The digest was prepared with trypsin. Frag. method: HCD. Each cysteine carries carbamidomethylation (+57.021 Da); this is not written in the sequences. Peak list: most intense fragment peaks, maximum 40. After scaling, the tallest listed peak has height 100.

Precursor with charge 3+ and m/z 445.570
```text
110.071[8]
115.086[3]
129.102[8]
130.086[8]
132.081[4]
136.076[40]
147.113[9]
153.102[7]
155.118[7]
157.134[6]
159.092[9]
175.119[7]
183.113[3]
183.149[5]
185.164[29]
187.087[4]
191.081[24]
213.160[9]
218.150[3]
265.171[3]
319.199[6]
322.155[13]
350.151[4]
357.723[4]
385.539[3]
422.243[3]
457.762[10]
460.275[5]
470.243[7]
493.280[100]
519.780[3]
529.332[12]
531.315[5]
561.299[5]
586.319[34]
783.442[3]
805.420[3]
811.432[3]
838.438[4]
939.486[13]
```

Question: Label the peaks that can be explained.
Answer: 175.119 = y1 | 357.723 = y6++ | 422.243 = y7++ | 457.762 = y8++ | 493.280 = y9++ | 586.319 = y10++ | 350.151 = b2 | 322.155 = a2 | 136.076 = imm Y | 159.092 = imm W

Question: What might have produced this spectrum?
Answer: YWAAERVQGVR
Confidence: 0.99

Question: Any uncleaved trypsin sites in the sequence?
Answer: The enzyme failed to cut after R6, giving a count of 1.

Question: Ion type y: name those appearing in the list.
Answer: y1, y6, y7, y8, y9 and y10.